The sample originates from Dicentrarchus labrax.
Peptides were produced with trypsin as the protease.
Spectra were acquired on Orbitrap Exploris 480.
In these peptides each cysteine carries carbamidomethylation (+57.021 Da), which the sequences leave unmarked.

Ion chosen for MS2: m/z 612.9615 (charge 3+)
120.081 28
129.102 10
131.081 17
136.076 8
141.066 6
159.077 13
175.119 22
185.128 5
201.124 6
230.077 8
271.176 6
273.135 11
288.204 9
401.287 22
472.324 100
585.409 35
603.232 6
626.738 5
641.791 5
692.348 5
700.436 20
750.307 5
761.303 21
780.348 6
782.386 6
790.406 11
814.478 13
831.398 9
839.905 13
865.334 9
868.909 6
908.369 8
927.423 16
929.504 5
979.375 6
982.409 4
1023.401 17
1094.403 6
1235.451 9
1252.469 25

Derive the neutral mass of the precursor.
1835.863 Da, where the mass equals 3 times (m/z − 1.00728).

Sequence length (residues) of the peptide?
16 residues in total.

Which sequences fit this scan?
1. GTDDRTDFDNDIALIR (very strong)

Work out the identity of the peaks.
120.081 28 imm. F
129.102 10 ?
131.081 17 a2
136.076 8 ?
141.066 6 b2-H2O
159.077 13 b2
175.119 22 y1
185.128 5 internal IA
201.124 6 ?
230.077 8 internal DN
271.176 6 y2-NH3
273.135 11 ?
288.204 9 y2
401.287 22 y3
472.324 100 y4
585.409 35 y5
603.232 6 ?
626.738 5 b11++
641.791 5 ?
692.348 5 ?
700.436 20 y6
750.307 5 ?
761.303 21 b7
780.348 6 ?
782.386 6 y13++
790.406 11 ?
814.478 13 y7
831.398 9 y14-NH3++
839.905 13 y14++
865.334 9 ?
868.909 6 ?
908.369 8 b8
927.423 16 ?
929.504 5 y8
979.375 6 ?
982.409 4 ?
1023.401 17 b9
1094.403 6 ?
1235.451 9 b11-NH3
1252.469 25 b11

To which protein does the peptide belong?
Vitamin K-dependent protein C (A0A8C4GQZ9), residues 250 to 265; the same sequence is also encoded elsewhere (other genes: 1).

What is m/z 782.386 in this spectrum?
The ion y13++ gives the peak at m/z 782.386; it corresponds to the last 13 residues (DRTDFDNDIALIR), charge 2+.

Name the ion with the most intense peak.
The peak at m/z 472.324 is the ion y4, which here means the last 4 residues (ALIR), charge 1+.